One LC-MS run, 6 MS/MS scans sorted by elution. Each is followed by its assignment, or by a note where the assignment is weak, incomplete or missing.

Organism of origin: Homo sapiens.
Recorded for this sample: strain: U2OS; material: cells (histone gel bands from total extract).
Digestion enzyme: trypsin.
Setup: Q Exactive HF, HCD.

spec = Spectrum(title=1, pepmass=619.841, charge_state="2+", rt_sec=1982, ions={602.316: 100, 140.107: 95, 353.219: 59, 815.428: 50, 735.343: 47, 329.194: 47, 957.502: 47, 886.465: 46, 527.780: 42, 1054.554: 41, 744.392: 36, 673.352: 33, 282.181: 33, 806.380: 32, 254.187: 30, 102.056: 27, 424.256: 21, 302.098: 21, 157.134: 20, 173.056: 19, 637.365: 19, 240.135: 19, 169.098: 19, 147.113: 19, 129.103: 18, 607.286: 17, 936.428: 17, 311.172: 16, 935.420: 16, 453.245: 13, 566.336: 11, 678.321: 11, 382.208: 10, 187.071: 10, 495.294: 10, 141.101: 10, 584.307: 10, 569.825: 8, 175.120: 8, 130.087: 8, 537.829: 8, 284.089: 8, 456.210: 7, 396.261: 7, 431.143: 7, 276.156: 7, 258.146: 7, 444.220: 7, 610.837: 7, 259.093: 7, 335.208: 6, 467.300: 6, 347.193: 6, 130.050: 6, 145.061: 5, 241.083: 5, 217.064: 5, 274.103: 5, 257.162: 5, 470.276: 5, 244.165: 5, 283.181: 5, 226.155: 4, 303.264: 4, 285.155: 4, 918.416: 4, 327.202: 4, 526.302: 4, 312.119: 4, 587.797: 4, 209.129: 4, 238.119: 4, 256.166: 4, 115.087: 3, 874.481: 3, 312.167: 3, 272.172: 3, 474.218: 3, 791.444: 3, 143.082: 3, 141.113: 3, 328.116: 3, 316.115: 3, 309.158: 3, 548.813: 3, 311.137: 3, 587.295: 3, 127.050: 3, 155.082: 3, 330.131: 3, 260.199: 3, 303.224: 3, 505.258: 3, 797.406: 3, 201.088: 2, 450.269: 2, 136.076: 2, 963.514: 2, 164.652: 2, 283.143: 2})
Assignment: K(prop)PAAAAAPGTAEK
Assignment confidence: highly likely, 90%
Other contenders: none
Elemental formula: C54H91N15O18
Neutral mass: 1237.667 Da
Explained peaks: 147.113 y1 +K; 276.156 y2 +E; 347.193 y3 +A; 505.258 y5 +GT; 602.316 y6 +P; 673.352 y7 +A; 744.392 y8 +A; 815.428 y9 +A; 886.465 y10 +A; 957.502 y11 +A; 1054.554 y12 +P; 527.780 y12++; 282.181 b2 +K(prop)P; 353.219 b3 +A; 424.256 b4 +A; 495.294 b5 +A; 566.336 b6 +A; 637.365 b7 +A; 791.444 b9 +PG; 129.103 y1-H2O; 130.087 y1-NH3; 258.146 y2-H2O; 584.307 y6-H2O; 335.208 b3-H2O; 874.481 b10-H2O; 157.134 a1; 254.187 a2; 396.261 a4; 467.300 a5; 610.837 prec-H2O++; 115.087 internal AA-CO; 143.082 internal AA; 155.082 internal PG; 169.098 internal PA; 201.088 internal AE; 240.135 internal PAA; 285.155 internal AAAA; 311.172 internal PAAA; 382.208 internal PAAAA; 453.245 internal PAAAAA; 456.210 internal PGTAE; 102.056 immonium E

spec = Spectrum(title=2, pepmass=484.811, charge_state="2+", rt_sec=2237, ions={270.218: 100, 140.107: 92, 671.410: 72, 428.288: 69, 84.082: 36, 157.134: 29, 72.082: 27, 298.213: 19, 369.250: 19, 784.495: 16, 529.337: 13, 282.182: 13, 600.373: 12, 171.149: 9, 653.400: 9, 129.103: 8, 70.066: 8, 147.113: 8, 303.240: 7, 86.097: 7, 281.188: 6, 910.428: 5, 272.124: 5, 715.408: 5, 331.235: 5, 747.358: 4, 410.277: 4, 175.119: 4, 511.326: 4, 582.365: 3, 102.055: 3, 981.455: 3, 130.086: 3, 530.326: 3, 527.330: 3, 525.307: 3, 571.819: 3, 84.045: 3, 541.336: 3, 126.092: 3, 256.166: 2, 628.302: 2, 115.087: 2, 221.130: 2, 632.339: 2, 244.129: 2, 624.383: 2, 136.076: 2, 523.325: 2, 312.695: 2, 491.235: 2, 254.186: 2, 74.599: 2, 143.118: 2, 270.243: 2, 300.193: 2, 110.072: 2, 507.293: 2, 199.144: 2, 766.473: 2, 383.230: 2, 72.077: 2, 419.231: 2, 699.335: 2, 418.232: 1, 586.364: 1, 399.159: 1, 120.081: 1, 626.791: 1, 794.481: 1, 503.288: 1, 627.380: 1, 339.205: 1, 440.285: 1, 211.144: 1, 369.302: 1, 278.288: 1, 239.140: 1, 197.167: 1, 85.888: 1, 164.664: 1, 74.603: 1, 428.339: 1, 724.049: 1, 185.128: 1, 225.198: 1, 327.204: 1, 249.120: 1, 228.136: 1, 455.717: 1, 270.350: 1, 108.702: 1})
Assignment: K(prop)LAATPK(prop)K
Assignment confidence: highly likely, 90%
Other contenders: none
Elemental formula: C45H81N11O12
Neutral mass: 967.607 Da
Explained peaks: 147.113 y1 +K; 331.235 y2 +K(prop); 428.288 y3 +P; 529.337 y4 +T; 600.373 y5 +A; 671.410 y6 +A; 784.495 y7 +L; 298.213 b2 +K(prop)L; 369.250 b3 +A; 440.285 b4 +A; 541.336 b5 +T; 129.103 y1-H2O; 130.086 y1-NH3; 410.277 y3-H2O; 511.326 y4-H2O; 256.166 y4-H2O++; 582.365 y5-H2O; 653.400 y6-H2O; 327.204 y6-H2O++; 281.188 b2-NH3; 523.325 b5-H2O; 157.134 a1; 270.218 a2; 185.128 internal LA; 244.129 internal AAT; 254.186 internal PK(prop)-CO; 282.182 internal PK(prop); 383.230 internal TPK(prop); 70.066 immonium P; 84.082 immonium K-NH3; 86.097 immonium L/I

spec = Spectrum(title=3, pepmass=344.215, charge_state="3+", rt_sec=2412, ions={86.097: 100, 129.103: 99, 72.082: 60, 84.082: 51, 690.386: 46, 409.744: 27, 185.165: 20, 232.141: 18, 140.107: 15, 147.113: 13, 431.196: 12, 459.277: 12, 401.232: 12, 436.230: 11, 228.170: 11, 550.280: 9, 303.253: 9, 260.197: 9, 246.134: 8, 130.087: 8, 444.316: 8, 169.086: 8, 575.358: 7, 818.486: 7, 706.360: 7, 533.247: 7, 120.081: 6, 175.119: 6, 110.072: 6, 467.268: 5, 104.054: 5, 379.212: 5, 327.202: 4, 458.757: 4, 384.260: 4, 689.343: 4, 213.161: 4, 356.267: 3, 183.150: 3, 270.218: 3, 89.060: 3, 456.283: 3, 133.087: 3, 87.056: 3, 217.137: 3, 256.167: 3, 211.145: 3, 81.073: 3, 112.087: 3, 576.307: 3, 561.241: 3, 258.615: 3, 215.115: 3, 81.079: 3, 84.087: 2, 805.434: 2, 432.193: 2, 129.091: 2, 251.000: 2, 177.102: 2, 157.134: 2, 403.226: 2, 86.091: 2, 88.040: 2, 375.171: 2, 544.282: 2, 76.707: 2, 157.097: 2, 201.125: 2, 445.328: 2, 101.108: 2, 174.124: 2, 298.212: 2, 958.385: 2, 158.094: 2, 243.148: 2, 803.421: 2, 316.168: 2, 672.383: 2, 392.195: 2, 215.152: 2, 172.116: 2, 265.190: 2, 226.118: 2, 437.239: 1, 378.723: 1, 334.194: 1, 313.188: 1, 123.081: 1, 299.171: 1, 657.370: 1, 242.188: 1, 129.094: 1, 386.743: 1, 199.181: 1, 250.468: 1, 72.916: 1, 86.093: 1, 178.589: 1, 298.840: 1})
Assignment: LVKDMK(prop)IK
Assignment confidence: highly likely, 90%
Other contenders: none
Elemental formula: C47H87N11O12S
Neutral mass: 1029.623 Da
Explained peaks: 147.113 y1 +K; 260.197 y2 +I; 444.316 y3 +K(prop); 575.358 y4 +M; 690.386 y5 +D; 818.486 y6 +K; 409.744 y6++; 459.277 y7++ +V; 213.161 b2 +LV; 456.283 b4 +KD; 129.103 y1-H2O; 130.087 y1-NH3; 242.188 y2-H2O; 672.383 y5-H2O; 401.232 y6-NH3++; 185.165 a2; 228.170 internal VK; 270.218 internal K(prop)I-CO; 298.212 internal K(prop)I; 316.168 internal MK(prop); 375.171 internal KDM; 431.196 internal DMK(prop); 544.282 internal DMK(prop)I; 72.082 immonium V; 84.082 immonium K-NH3; 86.097 immonium L/I; 88.040 immonium D; 101.108 immonium K; 104.054 immonium M

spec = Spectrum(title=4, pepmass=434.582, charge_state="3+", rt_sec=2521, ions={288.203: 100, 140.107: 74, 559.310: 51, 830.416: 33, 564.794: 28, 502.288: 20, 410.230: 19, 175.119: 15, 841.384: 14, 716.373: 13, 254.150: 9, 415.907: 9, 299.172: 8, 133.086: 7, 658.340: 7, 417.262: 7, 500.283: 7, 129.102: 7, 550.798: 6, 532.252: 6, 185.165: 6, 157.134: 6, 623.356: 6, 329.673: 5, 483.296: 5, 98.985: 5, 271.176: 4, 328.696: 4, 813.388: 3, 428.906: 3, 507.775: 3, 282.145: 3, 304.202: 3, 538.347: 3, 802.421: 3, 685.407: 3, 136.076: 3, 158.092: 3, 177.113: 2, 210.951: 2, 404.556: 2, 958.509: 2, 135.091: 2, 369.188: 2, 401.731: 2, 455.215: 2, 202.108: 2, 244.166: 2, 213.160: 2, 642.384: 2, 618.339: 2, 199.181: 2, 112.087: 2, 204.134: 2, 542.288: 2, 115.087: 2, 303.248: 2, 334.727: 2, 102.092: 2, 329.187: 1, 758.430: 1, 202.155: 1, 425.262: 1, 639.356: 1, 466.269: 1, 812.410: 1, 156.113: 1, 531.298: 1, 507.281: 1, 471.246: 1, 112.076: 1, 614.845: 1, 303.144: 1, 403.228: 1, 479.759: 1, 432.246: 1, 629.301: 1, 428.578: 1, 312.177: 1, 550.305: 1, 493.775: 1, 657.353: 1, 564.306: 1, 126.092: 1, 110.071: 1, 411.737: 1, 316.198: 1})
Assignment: K(prop)NK(prop)YRPDLR
Assignment confidence: more likely than not, 80%
Other contenders: (prop)-KNK(prop)YRPDLR - less likely, 10%
Too few site-determining ions to place the modification firmly.
Neutral mass: 1300.724 Da
Explained peaks (top candidate): 175.119 y1 +R; 288.203 y2 +L; 403.228 y3 +D; 500.283 y4 +P; 328.696 y5++ +R; 410.230 y6++ +Y; 502.288 y7++ +K(prop); 559.310 y8++ +N; 299.172 b2 +K(prop)N; 483.296 b3 +K(prop); 401.731 b5++ +YR; 507.775 b7++ +PD; 158.092 y1-NH3; 639.356 y5-NH3; 802.421 y6-NH3; 493.775 y7-NH3++; 550.305 y8-H2O++; 550.798 y8-NH3++; 282.145 b2-NH3; 466.269 b3-NH3; 157.134 a1; 271.176 a2; 428.578 prec-H2O+++; 428.906 prec-NH3+++; 369.188 internal RPD; 532.252 internal YRPD; 618.339 internal NK(prop)YR; 112.087 immonium R-NH3; 136.076 immonium Y

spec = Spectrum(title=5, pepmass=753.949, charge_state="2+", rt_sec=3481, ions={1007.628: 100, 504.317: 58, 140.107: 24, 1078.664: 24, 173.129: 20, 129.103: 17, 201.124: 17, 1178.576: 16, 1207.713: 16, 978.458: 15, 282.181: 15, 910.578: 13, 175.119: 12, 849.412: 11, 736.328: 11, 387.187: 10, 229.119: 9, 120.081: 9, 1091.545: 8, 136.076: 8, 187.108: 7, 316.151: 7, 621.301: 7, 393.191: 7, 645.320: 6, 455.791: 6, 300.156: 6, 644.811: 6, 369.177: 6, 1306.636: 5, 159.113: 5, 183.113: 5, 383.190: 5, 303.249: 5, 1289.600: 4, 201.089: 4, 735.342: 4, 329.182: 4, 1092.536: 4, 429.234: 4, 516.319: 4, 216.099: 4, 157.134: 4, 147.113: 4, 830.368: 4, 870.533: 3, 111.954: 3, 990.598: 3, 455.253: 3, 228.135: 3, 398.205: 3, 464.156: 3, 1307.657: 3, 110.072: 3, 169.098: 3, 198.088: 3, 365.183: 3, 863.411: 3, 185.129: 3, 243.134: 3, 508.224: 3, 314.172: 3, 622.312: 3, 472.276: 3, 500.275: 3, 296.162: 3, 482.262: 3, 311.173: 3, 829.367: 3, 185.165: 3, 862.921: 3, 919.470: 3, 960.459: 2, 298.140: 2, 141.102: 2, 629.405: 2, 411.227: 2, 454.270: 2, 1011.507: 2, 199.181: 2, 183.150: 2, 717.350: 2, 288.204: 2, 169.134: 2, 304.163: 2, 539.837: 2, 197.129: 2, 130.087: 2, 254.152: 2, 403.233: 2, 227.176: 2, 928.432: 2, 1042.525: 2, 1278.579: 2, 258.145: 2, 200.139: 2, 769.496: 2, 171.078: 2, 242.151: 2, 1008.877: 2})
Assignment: LSVEAPPK(prop)ILVER
Assignment confidence: highly likely, 90%
Other contenders: none
Elemental formula: C69H119N17O20
Neutral mass: 1505.883 Da
Explained peaks: 175.119 y1 +R; 304.163 y2 +E; 403.233 y3 +V; 516.319 y4 +L; 629.405 y5 +I; 910.578 y7 +PK(prop); 455.791 y7++; 1007.628 y8 +P; 504.317 y8++; 1078.664 y9 +A; 539.837 y9++; 1207.713 y10 +E; 201.124 b2 +LS; 429.234 b4 +VE; 500.275 b5 +A; 990.598 y8-NH3; 183.113 b2-H2O; 282.181 b3-H2O; 411.227 b4-H2O; 482.262 b5-H2O; 173.129 a2; 472.276 a5; 141.102 internal AP-CO; 159.113 internal SV-CO; 169.098 internal AP; 187.108 internal SV; 199.181 internal IL-CO; 201.089 internal EA; 227.176 internal IL; 229.119 internal VE; 298.140 internal EAP; 300.156 internal VEA; 316.151 internal SVE; 387.187 internal SVEA

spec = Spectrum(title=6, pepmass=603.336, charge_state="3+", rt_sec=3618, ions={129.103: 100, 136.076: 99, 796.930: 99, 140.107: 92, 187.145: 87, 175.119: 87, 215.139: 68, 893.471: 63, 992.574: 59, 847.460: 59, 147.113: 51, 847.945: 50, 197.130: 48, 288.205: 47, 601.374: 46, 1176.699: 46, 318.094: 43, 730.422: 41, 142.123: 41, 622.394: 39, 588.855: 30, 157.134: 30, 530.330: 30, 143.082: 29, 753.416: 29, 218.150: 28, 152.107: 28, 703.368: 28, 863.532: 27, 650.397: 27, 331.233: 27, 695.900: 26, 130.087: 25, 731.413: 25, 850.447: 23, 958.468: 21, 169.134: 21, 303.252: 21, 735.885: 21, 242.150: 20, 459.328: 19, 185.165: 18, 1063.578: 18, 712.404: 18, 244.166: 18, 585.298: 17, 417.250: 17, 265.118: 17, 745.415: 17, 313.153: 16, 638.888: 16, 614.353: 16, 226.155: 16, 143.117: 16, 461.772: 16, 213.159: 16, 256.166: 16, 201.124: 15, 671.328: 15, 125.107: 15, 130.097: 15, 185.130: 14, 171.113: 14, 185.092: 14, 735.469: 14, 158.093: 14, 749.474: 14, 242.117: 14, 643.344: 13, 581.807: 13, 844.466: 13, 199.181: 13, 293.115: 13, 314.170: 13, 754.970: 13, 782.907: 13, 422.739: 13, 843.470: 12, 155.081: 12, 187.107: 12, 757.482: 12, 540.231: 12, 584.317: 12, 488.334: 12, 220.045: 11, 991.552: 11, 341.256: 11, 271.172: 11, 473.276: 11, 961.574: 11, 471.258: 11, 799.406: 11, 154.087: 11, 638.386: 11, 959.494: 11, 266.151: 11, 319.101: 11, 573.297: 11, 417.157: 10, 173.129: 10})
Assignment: LTSDDVK(prop)EQIYKLAK isolated at M+1
Assignment confidence: highly likely, 90%
Other contenders: none
Elemental formula: C81H135N19O27
Neutral mass: 1806.986 Da (M+1 peak)
Explained peaks: 147.113 y1 +K; 218.150 y2 +A; 331.233 y3 +L; 459.328 y4 +K; 622.394 y5 +Y; 735.469 y6 +I; 863.532 y7 +Q; 992.574 y8 +E; 1176.699 y9 +K(prop); 588.855 y9++; 638.386 y10++ +V; 695.900 y11++ +D; 753.416 y12++ +D; 796.930 y13++ +S; 847.460 y14++ +T; 215.139 b2 +LT; 129.103 y1-H2O; 130.087 y1-NH3; 201.124 y2-NH3; 197.130 b2-H2O; 187.145 a2; 318.094 internal SDD; 136.076 immonium Y; 638.888 y10++ 13C